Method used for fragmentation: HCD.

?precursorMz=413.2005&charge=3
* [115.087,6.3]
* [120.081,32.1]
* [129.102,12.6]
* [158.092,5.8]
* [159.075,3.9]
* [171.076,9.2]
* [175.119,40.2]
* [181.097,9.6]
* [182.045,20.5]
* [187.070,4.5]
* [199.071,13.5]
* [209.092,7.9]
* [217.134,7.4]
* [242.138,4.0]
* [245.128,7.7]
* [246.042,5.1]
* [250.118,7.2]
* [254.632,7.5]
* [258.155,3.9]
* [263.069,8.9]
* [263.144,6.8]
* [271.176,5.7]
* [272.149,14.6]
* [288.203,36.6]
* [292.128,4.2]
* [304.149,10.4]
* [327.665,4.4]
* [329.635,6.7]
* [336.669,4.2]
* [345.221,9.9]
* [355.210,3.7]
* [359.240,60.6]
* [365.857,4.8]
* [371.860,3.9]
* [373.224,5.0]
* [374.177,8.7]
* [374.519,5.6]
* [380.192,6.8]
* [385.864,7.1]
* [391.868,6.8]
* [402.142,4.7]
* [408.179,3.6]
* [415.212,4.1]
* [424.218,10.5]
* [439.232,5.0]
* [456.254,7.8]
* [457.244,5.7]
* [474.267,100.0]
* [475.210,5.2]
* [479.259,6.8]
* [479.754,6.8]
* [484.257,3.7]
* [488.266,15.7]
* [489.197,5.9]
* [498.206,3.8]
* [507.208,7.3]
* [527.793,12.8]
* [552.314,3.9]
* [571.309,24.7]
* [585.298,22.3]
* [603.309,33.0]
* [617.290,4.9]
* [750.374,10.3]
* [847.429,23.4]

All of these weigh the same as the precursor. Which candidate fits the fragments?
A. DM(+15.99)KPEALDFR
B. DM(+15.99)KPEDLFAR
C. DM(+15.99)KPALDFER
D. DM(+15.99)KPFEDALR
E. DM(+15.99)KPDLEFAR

DM(+15.99)KPFEDALR, listed as D. Match counts for b and y ions: 6 for A, 6 for B, 7 for C, 10 for D and 6 for E.

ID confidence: very high
Interpreted peaks: 120.081 [immonium F], 158.092 [y1-NH3], 159.075 [int. DA-CO], 175.119 [y1], 187.070 [int. DA], 199.071 [b2-CH4SO], 217.134 [int. PF-CO], 245.128 [int. PF], 263.069 [b2], 271.176 [y2-NH3], 288.203 [y2], 359.240 [y3], 373.224 [int. KPF], 391.868 [parent-CH4SO^3+], 415.212 [y7-H2O^2+], 424.218 [y7^2+], 456.254 [y4-H2O], 457.244 [y4-NH3], 474.267 [y4], 479.259 [y8-H2O^2+], 479.754 [y8-NH3^2+], 488.266 [y8^2+], 489.197 [int. PFED], 585.298 [y5-H2O], 603.309 [y5], 750.374 [y6], 847.429 [y7]